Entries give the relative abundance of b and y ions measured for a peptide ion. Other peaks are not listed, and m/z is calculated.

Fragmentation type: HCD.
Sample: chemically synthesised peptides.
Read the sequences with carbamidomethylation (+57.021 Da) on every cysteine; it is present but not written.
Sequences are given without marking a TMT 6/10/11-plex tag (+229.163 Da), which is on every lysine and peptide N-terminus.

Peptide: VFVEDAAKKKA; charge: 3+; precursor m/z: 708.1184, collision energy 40
329.239 ... 77.0 "b1",
402.789 ... 5.0 "y3++",
447.313 ... 26.0 "y2",
476.307 ... 52.0 "b2",
575.375 ... 20.0 "b3",
581.418 ... 8.0 "y4++",
616.937 ... 8.0 "y5++",
652.455 ... 100.0 "y6++",
659.892 ... 6.0 "b8++",
704.418 ... 19.0 "b4",
709.969 ... 14.0 "y7++",
774.490 ... 13.0 "y8++",
804.571 ... 15.0 "y3",
819.445 ... 50.0 "b5",
824.024 ... 10.0 "y9++",
838.521 ... 9.0 "b9++",
890.482 ... 10.0 "b6",
897.558 ... 30.0 "y10++",
961.519 ... 11.0 "b7",
1318.777 ... 5.0 "b8"

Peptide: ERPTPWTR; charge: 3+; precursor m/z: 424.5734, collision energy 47
175.119 ... 100.0 "y1",
258.161 ... 23.0 "b2++",
276.167 ... 27.0 "y2",
280.153 ... 7.0 "y4++",
306.687 ... 4.0 "b3++",
357.211 ... 14.0 "b4++",
359.213 ... 45.0 "b1",
405.737 ... 3.0 "b5++",
457.254 ... 2.0 "y7++",
462.246 ... 28.0 "y3",
498.777 ... 1.0 "b6++",
549.301 ... 1.0 "b7++",
559.299 ... 42.0 "y4",
660.346 ... 3.0 "y5",
757.399 ... 10.0 "y6"

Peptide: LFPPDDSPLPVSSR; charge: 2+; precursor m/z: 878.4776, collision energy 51
175.119 ... 31.0 "y1",
262.151 ... 9.0 "y2",
343.254 ... 100.0 "b1",
349.183 ... 8.0 "y3",
448.251 ... 2.0 "y4",
490.323 ... 37.0 "b2",
545.304 ... 16.0 "y5",
587.375 ... 1.0 "b3",
658.388 ... 2.0 "y6",
755.441 ... 7.0 "y7",
799.455 ... 2.0 "b5",
842.473 ... 13.0 "y8",
914.482 ... 3.0 "b6",
957.500 ... 2.0 "y9"

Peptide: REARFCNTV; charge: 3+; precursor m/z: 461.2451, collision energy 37
118.086 ... 38.1 "y1",
193.639 ... 16.7 "b1++",
219.134 ... 25.0 "y2",
258.161 ... 10.7 "b2++",
371.730 ... 25.0 "b4++",
386.271 ... 4.8 "b1",
445.264 ... 65.5 "b5++",
515.314 ... 7.1 "b2",
525.279 ... 33.3 "b6++",
582.301 ... 100.0 "b7++",
632.825 ... 8.3 "b8++",
867.414 ... 7.1 "y7"

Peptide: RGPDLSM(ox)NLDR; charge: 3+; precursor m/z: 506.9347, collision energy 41
175.119 ... 49.0 "y1",
193.639 ... 5.0 "b1++",
222.150 ... 5.0 "b2++",
270.676 ... 3.0 "b3++",
290.146 ... 4.0 "y2",
328.190 ... 100.0 "b4++",
384.732 ... 5.0 "b5++",
386.271 ... 2.0 "b1",
403.230 ... 5.0 "y3",
428.248 ... 11.0 "b6++",
501.766 ... 2.0 "b7++",
517.273 ... 14.0 "y4",
540.346 ... 2.0 "b3",
558.787 ... 2.0 "b8++",
655.372 ... 6.0 "b4",
664.308 ... 1.0 "y5",
768.457 ... 1.0 "b5",
855.489 ... 2.0 "b6"

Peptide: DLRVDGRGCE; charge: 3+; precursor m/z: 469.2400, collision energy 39
148.060 ... 9.0 "y1",
307.695 ... 15.0 "b3++",
308.091 ... 5.0 "y2",
345.197 ... 100.0 "b1",
365.113 ... 2.0 "y3",
414.742 ... 22.0 "b5++",
443.253 ... 4.0 "b6++",
458.281 ... 11.0 "b2",
474.719 ... 2.0 "y8++",
531.261 ... 74.0 "y9++",
549.815 ... 9.0 "b8++",
578.235 ... 26.0 "y5",
693.262 ... 14.0 "y6",
792.331 ... 10.0 "y7"

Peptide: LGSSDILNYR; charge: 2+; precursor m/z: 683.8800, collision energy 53
175.119 ... 63.0 "y1",
338.182 ... 18.0 "y2",
343.254 ... 29.0 "b1",
400.276 ... 20.0 "b2",
452.225 ... 7.0 "y3",
487.308 ... 14.0 "b3",
565.309 ... 4.0 "y4",
574.340 ... 11.0 "b4",
678.393 ... 11.0 "y5",
689.367 ... 100.0 "b5",
802.451 ... 3.0 "b6"

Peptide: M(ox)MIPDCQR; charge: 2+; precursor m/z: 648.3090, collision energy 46
175.119 ... 79.0 "y1",
303.178 ... 11.0 "y2",
338.148 ... 4.0 "y5++",
377.206 ... 17.0 "b1",
463.208 ... 100.0 "y3",
508.246 ... 13.0 "b2",
578.235 ... 4.0 "y4",
621.330 ... 5.0 "b3",
675.288 ... 33.0 "y5",
788.372 ... 6.0 "y6",
833.410 ... 2.0 "b5",
919.412 ... 12.0 "y7"

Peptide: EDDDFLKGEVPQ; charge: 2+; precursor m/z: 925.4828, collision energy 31
147.076 ... 3.0 "y1",
244.129 ... 26.0 "y2",
343.198 ... 2.0 "y3",
359.213 ... 3.0 "b1",
474.240 ... 7.0 "b2",
589.267 ... 12.0 "b3",
661.356 ... 13.0 "b7++",
689.866 ... 7.0 "b8++",
704.294 ... 18.0 "b4",
754.388 ... 100.0 "b9++",
803.922 ... 89.0 "b10++",
851.362 ... 5.0 "b5",
852.448 ... 8.0 "b11++",
886.520 ... 5.0 "y6",
964.446 ... 6.0 "b6",
999.604 ... 2.0 "y7",
1146.672 ... 7.0 "y8",
1261.699 ... 5.0 "y9",
1321.704 ... 3.0 "b7",
1376.726 ... 3.0 "y10",
1378.725 ... 2.0 "b8",
1491.753 ... 2.0 "y11",
1507.768 ... 14.0 "b9",
1606.836 ... 11.0 "b10"

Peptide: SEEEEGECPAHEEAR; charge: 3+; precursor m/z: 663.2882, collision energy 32
175.119 ... 6.0 "y1",
246.156 ... 25.0 "y2",
317.202 ... 2.0 "b1",
321.154 ... 23.0 "y5++",
356.672 ... 4.0 "y6++",
375.199 ... 8.0 "y3",
405.199 ... 46.0 "y7++",
446.245 ... 5.0 "b2",
485.214 ... 35.0 "y8++",
504.241 ... 20.0 "y4",
549.735 ... 2.0 "y9++",
575.287 ... 16.0 "b3",
578.246 ... 11.0 "y10++",
641.300 ... 31.0 "y5",
642.767 ... 4.0 "y11++",
704.330 ... 33.0 "b4",
707.289 ... 2.0 "y12++",
712.337 ... 17.0 "y6",
742.812 ... 7.0 "b11++",
771.810 ... 1.0 "y13++",
807.333 ... 10.0 "b12++",
809.390 ... 100.0 "y7",
833.373 ... 31.0 "b5",
871.854 ... 21.0 "b13++",
890.394 ... 35.0 "b6",
907.373 ... 4.0 "b14++",
969.421 ... 18.0 "y8",
1019.437 ... 65.0 "b7",
1098.463 ... 3.0 "y9",
1155.485 ... 6.0 "y10",
1179.467 ... 21.0 "b8",
1284.527 ... 1.0 "y11",
1347.557 ... 8.0 "b10"

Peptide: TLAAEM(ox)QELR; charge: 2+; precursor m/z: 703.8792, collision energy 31
175.119 ... 54.0 "y1",
288.203 ... 100.0 "y2",
331.218 ... 55.0 "b1",
444.302 ... 41.0 "b2",
515.339 ... 39.0 "b3",
545.304 ... 6.0 "y4",
586.376 ... 34.0 "b4",
692.340 ... 21.0 "y5",
715.419 ... 71.0 "b5",
821.382 ... 5.0 "y6",
862.454 ... 18.0 "b6",
963.456 ... 20.0 "y8",
990.513 ... 4.0 "b7",
1076.541 ... 21.0 "y9",
1119.555 ... 37.0 "b8",
1232.639 ... 16.0 "b9"